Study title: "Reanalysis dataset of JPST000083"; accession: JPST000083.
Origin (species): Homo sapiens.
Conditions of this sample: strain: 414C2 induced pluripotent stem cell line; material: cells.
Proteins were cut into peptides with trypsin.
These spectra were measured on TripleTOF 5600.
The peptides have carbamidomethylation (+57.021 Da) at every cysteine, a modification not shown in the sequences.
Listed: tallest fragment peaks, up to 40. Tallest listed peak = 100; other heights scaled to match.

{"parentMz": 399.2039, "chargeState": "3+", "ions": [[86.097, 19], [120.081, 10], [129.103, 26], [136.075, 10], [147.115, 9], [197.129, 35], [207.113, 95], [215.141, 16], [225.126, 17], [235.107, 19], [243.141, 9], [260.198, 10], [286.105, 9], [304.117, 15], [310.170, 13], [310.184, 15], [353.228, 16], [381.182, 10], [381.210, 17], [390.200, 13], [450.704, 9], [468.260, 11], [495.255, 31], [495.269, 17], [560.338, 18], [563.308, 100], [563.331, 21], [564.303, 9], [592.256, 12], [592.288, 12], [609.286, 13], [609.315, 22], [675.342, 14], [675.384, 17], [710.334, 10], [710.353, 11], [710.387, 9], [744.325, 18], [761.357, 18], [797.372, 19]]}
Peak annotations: 147.12: y1 +K; 310.17: y2 +Y; 495.26: y4 +AN; 710.35: y6 +TN; 797.37: y7 +S; 129.10: y1-H2O; 225.13: b2-H2O; 381.21: b4-H2O; 215.14: a2; 86.10: immonium L/I; 136.08: immonium Y
Peptide: ELGVSTNANYK
Certainty: almost certain, 99%
Mods: none; Monoisotopic mass: 1194.5881 Da; Bond coverage: 5 of 10; Protein: Ubiquitin-like domain-containing CTD phosphatase 1 (UBLCP1, Q8WVY7); Residues: 196-206